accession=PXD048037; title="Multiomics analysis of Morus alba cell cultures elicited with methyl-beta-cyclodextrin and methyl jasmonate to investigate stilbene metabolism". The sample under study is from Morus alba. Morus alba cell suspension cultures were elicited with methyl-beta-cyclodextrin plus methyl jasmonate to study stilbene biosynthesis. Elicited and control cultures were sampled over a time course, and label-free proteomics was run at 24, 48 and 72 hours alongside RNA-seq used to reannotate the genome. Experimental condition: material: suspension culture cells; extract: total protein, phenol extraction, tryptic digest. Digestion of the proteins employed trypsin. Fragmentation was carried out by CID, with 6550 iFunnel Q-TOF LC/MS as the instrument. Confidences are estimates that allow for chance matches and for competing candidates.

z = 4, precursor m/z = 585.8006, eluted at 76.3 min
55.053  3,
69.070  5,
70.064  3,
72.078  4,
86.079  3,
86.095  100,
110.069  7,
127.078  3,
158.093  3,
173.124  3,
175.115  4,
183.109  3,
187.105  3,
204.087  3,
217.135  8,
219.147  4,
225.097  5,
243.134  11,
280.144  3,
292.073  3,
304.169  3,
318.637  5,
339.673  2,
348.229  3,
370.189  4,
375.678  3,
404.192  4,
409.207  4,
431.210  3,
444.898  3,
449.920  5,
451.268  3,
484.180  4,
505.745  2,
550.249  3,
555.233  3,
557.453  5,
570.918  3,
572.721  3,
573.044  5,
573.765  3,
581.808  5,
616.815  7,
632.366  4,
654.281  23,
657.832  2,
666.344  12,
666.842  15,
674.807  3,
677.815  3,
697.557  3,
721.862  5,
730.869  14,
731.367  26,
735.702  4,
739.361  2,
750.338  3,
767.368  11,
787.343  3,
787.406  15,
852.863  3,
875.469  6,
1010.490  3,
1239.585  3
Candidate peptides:
  SHTVDNLIEVGYHGWSGLSLR	high, 90%
Theoretical neutral mass: 2339.1658 Da
Share of listed intensity explained: 58%
Backbone bonds with an ion: 8 of 20
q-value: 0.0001
Assignments: 86.095 [imm L/I], 110.069 [imm H], 158.093 [y1-NH3], 225.097 [b2], 243.134 [internal-IE], 318.637 [b6-H2O(2+)], 616.815 [y11(2+)], 632.366 [y6], 654.281 [b6], 657.832 [y12-NH3(2+)], 666.344 [y12(2+)], 666.842 [y12(2+) 13C], 721.862 [y13-H2O(2+)], 730.869 [y13(2+)], 750.338 [b7-NH3], 767.368 [b7], 787.406 [y14(2+)], 875.469 [y8]